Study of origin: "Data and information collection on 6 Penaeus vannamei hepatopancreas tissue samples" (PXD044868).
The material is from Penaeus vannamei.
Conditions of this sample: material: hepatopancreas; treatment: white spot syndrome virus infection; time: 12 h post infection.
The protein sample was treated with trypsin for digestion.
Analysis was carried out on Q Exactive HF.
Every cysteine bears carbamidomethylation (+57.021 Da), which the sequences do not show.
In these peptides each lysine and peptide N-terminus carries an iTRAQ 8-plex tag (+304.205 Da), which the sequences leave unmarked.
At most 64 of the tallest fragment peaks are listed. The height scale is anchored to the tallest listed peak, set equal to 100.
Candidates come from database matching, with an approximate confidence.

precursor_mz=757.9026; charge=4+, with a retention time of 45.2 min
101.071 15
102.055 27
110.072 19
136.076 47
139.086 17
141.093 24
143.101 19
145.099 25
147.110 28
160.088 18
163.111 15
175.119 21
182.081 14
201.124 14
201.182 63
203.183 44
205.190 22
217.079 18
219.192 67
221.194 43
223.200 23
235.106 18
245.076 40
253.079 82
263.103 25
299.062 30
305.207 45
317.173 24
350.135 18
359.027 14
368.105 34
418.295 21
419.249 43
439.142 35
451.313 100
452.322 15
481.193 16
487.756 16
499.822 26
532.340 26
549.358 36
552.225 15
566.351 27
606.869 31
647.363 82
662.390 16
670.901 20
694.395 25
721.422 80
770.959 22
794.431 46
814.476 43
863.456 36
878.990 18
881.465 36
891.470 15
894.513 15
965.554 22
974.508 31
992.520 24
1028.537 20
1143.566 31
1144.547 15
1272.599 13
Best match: NLDFSFDEESVTQDVKDK (99%)
Chemical formula: C112[13C]21H210N31[15N]3O45
Monoisotopic mass: 3027.5805 Da
Matched intensity: 49%
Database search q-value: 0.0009
Taxon: Penaeus vannamei
Observed mass: 3027.581 Da
Order not fixed by the main ion series: none
Labelled peaks: y1 at 451.313, y2 at 566.351, y3(2+) at 499.822, y4(2+) at 549.358, y5(2+) at 606.869, y6(2+) at 670.901, y7(2+) at 721.422, y8(2+) at 770.959, y9(2+) at 814.476, y10(2+) at 878.990, b1 at 419.249, b2 at 532.340, b3 at 647.363, b4 at 794.431, b5 at 881.465, b6 at 1028.537, b7 at 1143.566, b8 at 1272.599, y6-17(2+) at 662.390, y12-17(2+) at 992.520, b5-18 at 863.456, internal VT at 201.124, internal ES at 217.079, internal FS at 235.106, internal DE at 245.076, internal DF at 263.103, internal DFS at 350.135, imm(Q) at 101.071, imm(E) at 102.055